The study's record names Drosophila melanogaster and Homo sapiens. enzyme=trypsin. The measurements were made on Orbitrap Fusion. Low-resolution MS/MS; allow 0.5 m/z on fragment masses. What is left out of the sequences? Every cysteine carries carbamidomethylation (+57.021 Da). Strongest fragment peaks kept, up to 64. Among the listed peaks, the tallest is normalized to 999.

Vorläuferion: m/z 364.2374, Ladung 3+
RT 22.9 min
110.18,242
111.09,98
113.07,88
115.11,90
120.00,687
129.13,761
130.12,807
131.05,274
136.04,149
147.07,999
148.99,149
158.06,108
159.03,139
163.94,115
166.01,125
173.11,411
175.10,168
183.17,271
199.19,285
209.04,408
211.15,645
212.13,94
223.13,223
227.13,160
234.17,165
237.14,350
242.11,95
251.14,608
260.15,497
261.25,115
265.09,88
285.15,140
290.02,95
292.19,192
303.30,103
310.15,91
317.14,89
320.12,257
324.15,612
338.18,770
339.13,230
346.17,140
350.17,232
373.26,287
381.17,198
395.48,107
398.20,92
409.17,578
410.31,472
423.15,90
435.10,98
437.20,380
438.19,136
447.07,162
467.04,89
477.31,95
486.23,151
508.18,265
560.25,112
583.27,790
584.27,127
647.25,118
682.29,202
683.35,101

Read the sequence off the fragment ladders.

The neutral mass calculated from the precursor m/z 364.2374 and charge 3+ is 1089.690 Da.

The y series goes from the C-terminus, and its starting value is water plus a proton (19.018):
y1 147.07: +128.05 = K/Q
y2 260.15: +113.08 = L/I
y3 373.26: +113.11 = L/I
y4 486.23: +112.97 = L/I
y5 583.27: +97.04 = P
Last y ion to whole peptide (MH+): 507.43 = an unread stretch

b series, reading in from the N-terminus, initial value a proton (1.007):
b2 159.03: +158.02 = maybe A + S, or G + T; order not shown
b4 409.17: +250.14 = maybe H + L/I, or S + Y; order not shown
b5 508.18: +99.01 = V

Putting the steps together: <158.02><250.14>VPLLL(K/Q). This is not a full sequence. Each L may be isoleucine.

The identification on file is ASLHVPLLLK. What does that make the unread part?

- AS: calculated 158.069, observed 158.02
- LH: calculated 250.143, observed 250.14
Total: 1089.691 Da calculated, 1089.690 Da from the precursor.

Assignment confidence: high
Explained peaks:
  110.18 imm. H
  129.13 y1-H2O
  147.07 y1
  159.03 b2
  242.11 y2-H2O
  260.15 y2
  292.19 y5 2+
  303.30 b6 2+
  373.26 y3
  381.17 a4
  409.17 b4
  467.04 y8 2+
  486.23 y4
  508.18 b5
  583.27 y5
  584.27 y5 isotope